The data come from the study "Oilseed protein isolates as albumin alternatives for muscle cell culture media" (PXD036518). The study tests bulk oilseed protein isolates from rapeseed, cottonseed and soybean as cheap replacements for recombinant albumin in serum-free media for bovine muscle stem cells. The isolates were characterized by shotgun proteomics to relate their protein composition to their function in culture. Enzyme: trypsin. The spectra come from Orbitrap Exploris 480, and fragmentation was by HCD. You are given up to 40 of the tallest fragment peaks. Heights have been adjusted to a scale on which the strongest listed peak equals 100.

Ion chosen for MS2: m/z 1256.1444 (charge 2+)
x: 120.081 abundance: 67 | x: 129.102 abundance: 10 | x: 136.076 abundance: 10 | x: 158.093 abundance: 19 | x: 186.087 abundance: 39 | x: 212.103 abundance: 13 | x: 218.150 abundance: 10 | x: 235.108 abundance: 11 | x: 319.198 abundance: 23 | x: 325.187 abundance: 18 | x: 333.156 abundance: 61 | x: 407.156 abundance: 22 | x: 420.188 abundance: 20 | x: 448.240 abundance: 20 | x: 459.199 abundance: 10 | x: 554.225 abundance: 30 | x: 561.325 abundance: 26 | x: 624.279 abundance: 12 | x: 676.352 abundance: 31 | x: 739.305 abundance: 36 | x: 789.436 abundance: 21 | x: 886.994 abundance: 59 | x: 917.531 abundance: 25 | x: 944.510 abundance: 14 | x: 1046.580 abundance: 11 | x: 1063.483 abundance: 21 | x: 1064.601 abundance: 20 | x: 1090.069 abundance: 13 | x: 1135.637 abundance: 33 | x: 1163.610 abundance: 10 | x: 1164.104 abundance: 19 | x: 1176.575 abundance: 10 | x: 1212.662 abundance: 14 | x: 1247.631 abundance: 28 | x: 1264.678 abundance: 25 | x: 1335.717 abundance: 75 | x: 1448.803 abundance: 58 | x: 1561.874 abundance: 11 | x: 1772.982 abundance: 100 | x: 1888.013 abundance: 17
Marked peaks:
218.150: y2
319.198: y3
448.240: y4
561.325: y5
676.352: y6
789.436: y7
917.531: y8
1064.601: y9
1135.637: y10
1264.678: y11
1335.717: y12
1448.803: y13
1561.874: y14
1772.982: y16
886.994: y16²⁺
1888.013: y17
944.510: y17²⁺
1090.069: y20²⁺
1163.610: y21²⁺
186.087: b2
333.156: b3
420.188: b4
624.279: b6
739.305: b7
1063.483: b10
1176.575: b11
129.102: y1-H2O
1046.580: y9-H2O
459.199: b5-H2O
158.093: a2
1247.631: precursor-NH3²⁺
212.103: int(PN)
235.108: int(FS)
325.187: int(PNI)
407.156: int(SGFD)
120.081: F immonium
1164.104: y21²⁺ 13C
Suggested sequence: NAFSGFDPNIIAEAFKIDIETAK
Estimated probability: 0.99
Modifications: none
Precursor mass error: +2.0 ppm
Share of listed intensity explained: 95%